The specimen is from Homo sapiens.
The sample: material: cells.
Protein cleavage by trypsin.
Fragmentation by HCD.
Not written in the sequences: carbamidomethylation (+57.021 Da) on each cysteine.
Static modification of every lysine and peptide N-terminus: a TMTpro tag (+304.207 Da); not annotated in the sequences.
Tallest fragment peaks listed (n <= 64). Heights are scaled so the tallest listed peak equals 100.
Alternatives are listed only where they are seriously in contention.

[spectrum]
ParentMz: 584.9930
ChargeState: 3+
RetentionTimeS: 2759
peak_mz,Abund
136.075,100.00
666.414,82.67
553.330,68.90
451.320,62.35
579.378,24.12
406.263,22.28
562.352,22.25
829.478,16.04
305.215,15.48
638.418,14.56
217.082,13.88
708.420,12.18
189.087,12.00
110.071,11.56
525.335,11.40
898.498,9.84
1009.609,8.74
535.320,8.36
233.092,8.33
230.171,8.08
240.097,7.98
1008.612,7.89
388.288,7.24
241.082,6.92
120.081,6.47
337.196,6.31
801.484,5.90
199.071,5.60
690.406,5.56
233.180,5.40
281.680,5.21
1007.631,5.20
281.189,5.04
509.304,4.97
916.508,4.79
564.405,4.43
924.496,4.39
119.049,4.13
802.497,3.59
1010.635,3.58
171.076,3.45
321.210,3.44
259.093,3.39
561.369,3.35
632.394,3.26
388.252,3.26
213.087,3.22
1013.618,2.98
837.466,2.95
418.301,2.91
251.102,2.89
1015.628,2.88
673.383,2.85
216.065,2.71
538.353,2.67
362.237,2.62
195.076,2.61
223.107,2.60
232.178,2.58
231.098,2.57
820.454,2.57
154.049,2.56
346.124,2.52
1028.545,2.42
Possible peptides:
1. TFLYSEEQK (prob. 0.99)
PTMs: only the fixed ones
Mass error: -1.1 ppm
Backbone bonds with an ion: 8 of 8
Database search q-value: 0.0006
Source protein: Nitric oxide-associated protein 1 (NOA1, Q8NC60)
Residues: 442-450
Residues whose order the peaks leave open: none
Assignments:
- imm(Y), 136.08
- b3, 666.41
- b2, 553.33
- y1, 451.32
- y2, 579.38
- b1, 406.26
- y2-NH3, 562.35
- b4, 829.48
- whole tag, 305.22
- a3, 638.42
- internal SE, 217.08
- y3, 708.42
- internal SE-CO, 189.09
- a2, 525.34
- b5-H2O, 898.50
- b2-H2O, 535.32
- internal YS-H2O, 233.09
- internal EE-H2O, 241.08
- imm(F), 120.08
- a4, 801.48
- internal SE-H2O, 199.07
- y3-H2O, 690.41
- y2-NH3^2, 281.68
- b5, 916.51
- y5, 924.50
- internal EE, 259.09
- y2-H2O, 561.37
- y4, 837.47
- internal YS, 251.10
- internal YS-CO, 223.11
- internal EE-CO, 231.10
- internal SEE, 346.12